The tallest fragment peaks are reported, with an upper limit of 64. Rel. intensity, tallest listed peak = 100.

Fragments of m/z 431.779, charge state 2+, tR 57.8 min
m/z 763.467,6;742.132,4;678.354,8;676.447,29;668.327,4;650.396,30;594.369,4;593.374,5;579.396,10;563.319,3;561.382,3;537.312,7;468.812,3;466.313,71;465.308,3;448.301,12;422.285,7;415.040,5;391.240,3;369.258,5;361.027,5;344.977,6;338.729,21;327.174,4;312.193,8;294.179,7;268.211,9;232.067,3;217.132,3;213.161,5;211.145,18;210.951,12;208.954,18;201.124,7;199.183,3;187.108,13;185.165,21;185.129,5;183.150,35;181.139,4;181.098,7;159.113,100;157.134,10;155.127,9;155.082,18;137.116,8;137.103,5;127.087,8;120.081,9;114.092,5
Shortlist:
1. SVPLPTLK(+8) | very high
Mods: a heavy SILAC label on K8
Chemical formula: C34[13C]6H71N7[15N]2O11
Backbone bonds with an ion: 6 of 7
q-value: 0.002
From protein: TOX high mobility group box family member 4 (TOX4, O94842)
Residues: 495-502
Protein's organism: Homo sapiens
Stretches of unproven order: S1-V2
What each peak is: 137.116 -> y(1)-18; 155.127 -> y(1); 159.113 -> a(2); 183.150 -> int(PL-28); 187.108 -> b(2); 211.145 -> int(PL); 268.211 -> y(2); 294.179 -> int(LPT-18); 312.193 -> int(LPT); 338.729 -> y(6)(2+); 369.258 -> y(3); 448.301 -> y(4)-18; 466.313 -> y(4); 561.382 -> y(5)-18; 579.396 -> y(5); 676.447 -> y(6)

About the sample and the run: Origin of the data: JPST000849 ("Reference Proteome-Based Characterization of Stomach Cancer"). Taxonomy: Homo sapiens. Gastric cancer cell lysates mixed with a heavy SILAC-labelled reference proteome, digested, peptides fractionated, and fractions analysed by LC-MS/MS on a Q Exactive. The sample: strain: MKN-74; material: cells; health: stomach cancer; fraction: fraction 7. The proteins underwent trypsin digestion. Spectra were acquired by HCD fragmentation; the instrument was Q Exactive.